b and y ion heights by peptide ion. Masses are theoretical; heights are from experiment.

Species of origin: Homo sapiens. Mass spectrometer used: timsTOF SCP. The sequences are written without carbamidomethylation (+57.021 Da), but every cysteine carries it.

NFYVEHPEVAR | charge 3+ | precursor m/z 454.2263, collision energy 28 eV
246.156 (16) = y2
286.164 (13) = y5++
345.224 (14) = y3
354.693 (28) = y6++
419.214 (12) = y7++
425.182 (8) = b3
468.749 (26) = y8++
474.267 (17) = y4
524.250 (15) = b4
550.280 (12) = y9++
571.320 (100) = y5
623.814 (4) = y10++
708.379 (21) = y6
837.421 (9) = y7
936.490 (7) = y8

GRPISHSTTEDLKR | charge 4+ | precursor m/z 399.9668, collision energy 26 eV
303.214 (48) = y2
324.682 (47) = b6++
368.198 (100) = b7++
416.298 (59) = y3
424.267 (42) = b4
469.246 (64) = b9++
511.299 (51) = b5
531.325 (56) = y4
543.781 (6) = y9++
591.281 (47) = b11++
648.358 (40) = b6
660.367 (49) = y5
735.390 (28) = b7
761.415 (27) = y6
836.437 (38) = b8

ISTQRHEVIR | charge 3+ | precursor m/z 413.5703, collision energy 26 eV
387.271 (38) = y3
405.241 (65) = y6++
469.270 (30) = y7++
516.314 (36) = y4
519.794 (94) = y8++
563.310 (100) = y9++
653.373 (17) = y5
852.432 (30) = b7
951.501 (21) = b8

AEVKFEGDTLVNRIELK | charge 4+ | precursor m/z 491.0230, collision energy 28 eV
260.197 (52) = y2
386.737 (75) = y6++
389.239 (12) = y3
436.272 (79) = y7++
492.814 (100) = y8++
502.324 (25) = y4
543.338 (42) = y9++
575.319 (56) = b5
600.851 (69) = y10++
629.362 (68) = y11++
658.425 (53) = y5
693.883 (78) = y12++
704.361 (34) = b6
767.417 (74) = y13++
772.468 (28) = y6
831.465 (54) = y14++
871.536 (57) = y7
876.410 (37) = b8
984.620 (24) = y8
1085.668 (17) = y9
1090.542 (47) = b10

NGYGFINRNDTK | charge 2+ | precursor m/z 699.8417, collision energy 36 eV
248.160 (56) = y2
335.135 (41) = b3
363.187 (78) = y3
392.156 (76) = b4
477.230 (55) = y4
539.225 (57) = b5
633.331 (80) = y5
747.374 (82) = y6
860.458 (100) = y7
1007.527 (52) = y8
1064.548 (64) = y9
1151.523 (49) = b10